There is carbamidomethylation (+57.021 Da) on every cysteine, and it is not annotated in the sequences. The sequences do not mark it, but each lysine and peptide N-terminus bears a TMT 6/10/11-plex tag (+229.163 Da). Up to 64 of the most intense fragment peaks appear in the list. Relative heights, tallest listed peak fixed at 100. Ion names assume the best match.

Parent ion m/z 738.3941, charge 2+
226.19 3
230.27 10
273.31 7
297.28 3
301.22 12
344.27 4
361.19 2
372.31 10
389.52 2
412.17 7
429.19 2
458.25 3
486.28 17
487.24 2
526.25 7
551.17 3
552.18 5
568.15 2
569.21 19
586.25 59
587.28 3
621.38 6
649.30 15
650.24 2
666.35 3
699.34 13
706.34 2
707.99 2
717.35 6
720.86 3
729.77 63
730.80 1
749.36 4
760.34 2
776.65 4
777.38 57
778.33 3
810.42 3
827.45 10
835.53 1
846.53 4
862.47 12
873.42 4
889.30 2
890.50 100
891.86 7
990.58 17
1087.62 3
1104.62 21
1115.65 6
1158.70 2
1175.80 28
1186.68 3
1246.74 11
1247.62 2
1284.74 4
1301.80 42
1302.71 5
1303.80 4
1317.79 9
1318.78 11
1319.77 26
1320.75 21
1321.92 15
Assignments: 361.19 = y3, 586.25 = y5, 699.34 = y6, 827.45 = y7, 990.58 = y8, 1104.62 = y9, 1175.80 = y10, 301.22 = b1, 372.31 = b2, 486.28 = b3, 649.30 = b4, 777.38 = b5, 890.50 = b6, 1115.65 = b8, 1186.68 = b9, 1301.80 = b10, 569.21 = y5-NH3, 810.42 = y7-NH3, 873.42 = b6-NH3, 1284.74 = b10-NH3, 273.31 = a1, 458.25 = a3, 621.38 = a4, 749.36 = a5, 862.47 = a6, 729.77 = p-H2O++, 487.24 = b3 isotope, 587.28 = y5 isotope, 650.24 = b4 isotope, 778.33 = b5 isotope, 1302.71 = b10 isotope
Putative peptide: AANYQIPQADR
Posterior probability: 99%
Also possible: -
Matched intensity: 74% | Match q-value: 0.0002 | Protein match: Ubiquitin-activating enzyme E1 1 (PAPYR_7259, A0ABQ8UDI7) | Protein positions: 960-970 | Taxon: Paratrimastix pyriformis | Order not fixed by the main ion series: P7-Q8

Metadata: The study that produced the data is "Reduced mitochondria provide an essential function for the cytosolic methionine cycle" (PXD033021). This one is from Paratrimastix pyriformis. The sample: material: cells; tmt channels: differential centrifugation subcellular fractions (LOPIT). Digestion enzyme: trypsin. MS/MS on Orbitrap Fusion, fragmentation by CID. Fragment m/z values are accurate only to about 0.5.